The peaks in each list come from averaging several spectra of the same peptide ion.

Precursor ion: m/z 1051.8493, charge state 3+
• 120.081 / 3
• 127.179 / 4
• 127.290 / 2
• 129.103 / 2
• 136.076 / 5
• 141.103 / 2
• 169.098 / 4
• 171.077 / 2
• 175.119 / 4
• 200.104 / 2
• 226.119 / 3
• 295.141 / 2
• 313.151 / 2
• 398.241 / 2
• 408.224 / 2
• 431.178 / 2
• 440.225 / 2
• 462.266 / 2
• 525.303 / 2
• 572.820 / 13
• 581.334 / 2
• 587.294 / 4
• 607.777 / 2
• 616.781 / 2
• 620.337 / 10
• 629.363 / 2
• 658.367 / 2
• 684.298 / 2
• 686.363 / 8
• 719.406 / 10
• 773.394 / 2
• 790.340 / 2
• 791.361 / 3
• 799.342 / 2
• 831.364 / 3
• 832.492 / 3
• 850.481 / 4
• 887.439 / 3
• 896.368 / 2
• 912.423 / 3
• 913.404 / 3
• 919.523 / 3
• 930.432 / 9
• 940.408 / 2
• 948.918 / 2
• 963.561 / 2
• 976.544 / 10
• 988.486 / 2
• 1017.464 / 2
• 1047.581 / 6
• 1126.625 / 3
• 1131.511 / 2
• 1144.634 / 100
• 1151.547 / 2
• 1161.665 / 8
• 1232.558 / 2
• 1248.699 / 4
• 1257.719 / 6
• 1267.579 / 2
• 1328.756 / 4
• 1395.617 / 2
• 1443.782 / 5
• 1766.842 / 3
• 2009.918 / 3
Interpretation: EDPRDAFVSNTYDSLDALPAGSIVGTSSLR, almost certain
Mods: none | Matched intensity: 82% | Bond coverage: 20 of 29 | Residues whose order the peaks leave open: E1-A6, D13-S14, G25-T26, S27-L29
Peaks accounted for:
  175.119 y1 +R
  462.266 y4 +SSL
  620.337 y6 +GT
  719.406 y7 +V
  832.492 y8 +I
  919.523 y9 +S
  976.544 y10 +G
  1047.581 y11 +A
  1144.634 y12 +P
  572.820 y12++
  1257.719 y13 +L
  629.363 y13++
  1328.756 y14 +A
  1443.782 y15 +D
  684.298 b6
  831.364 b7 +F
  930.432 b8 +V
  1017.464 b9 +S
  1131.511 b10 +N
  1232.558 b11 +T
  616.781 b11++
  1395.617 b12 +Y
  799.342 b14++ +DS
  913.404 b16++ +LD
  948.918 b17++ +A
  2009.918 b18 +L
  1126.625 y12-H2O
  912.423 b8-H2O
  607.777 b11-H2O++
  790.340 b14-H2O++
  940.408 b17-NH3++
  141.103 int. PA-CO
  169.098 int. PA
  226.119 int. PAG
  313.151 int. PAGS
  431.178 int. DSLD
  440.225 int. PRDA
  525.303 int. PAGSIV
  587.294 int. PRDAF
  686.363 int. PRDAFV
  120.081 immonium F
  136.076 immonium Y

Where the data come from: Taxon: Escherichia coli. Fragmentation used: HCD.